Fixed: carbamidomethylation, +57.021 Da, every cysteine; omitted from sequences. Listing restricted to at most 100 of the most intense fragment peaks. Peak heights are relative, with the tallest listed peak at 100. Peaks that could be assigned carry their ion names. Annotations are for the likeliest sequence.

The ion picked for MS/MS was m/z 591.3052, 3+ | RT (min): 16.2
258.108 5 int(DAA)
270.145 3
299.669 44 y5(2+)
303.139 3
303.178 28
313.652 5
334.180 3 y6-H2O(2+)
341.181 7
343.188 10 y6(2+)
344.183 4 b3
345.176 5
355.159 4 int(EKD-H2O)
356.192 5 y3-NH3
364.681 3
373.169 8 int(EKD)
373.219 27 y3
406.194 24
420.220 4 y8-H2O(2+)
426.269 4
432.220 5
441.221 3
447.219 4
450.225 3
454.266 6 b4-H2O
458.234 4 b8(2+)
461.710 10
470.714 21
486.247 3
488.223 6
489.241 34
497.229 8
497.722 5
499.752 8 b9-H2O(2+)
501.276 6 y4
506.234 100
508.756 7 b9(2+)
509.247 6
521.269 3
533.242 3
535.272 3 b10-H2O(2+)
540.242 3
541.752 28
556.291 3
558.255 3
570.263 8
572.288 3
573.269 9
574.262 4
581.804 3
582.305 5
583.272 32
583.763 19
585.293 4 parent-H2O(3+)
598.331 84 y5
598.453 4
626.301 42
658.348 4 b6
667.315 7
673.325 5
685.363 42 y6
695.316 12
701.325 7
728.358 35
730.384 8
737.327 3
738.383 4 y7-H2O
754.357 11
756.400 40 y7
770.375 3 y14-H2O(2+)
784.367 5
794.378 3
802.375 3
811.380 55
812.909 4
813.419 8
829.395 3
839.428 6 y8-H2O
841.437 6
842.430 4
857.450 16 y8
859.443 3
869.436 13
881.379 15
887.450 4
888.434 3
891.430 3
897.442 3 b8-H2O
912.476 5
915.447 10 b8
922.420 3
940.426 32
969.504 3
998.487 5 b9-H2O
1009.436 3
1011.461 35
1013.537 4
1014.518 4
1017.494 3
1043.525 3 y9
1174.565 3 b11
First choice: TIEKDAAWTASPQPTR
Match probability: 99%
Mods: none
Elemental formula: C77H122N22O26
Explained intensity: 33%
Cleavages seen: 9 of 15
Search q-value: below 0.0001
From protein: Bacterial transcriptional activator domain-containing protein (MXAN_3497, Q1D6N2)
Protein's organism: Myxococcus xanthus

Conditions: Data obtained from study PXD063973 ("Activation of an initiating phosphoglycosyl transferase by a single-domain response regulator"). The biological source of the sample is Myxococcus xanthus DK 1622. Recorded for this sample: strain: DK1622 background; material: cells. Proteolytic enzyme: trypsin. MS instrument: Orbitrap Exploris 480 | fragmentation: HCD.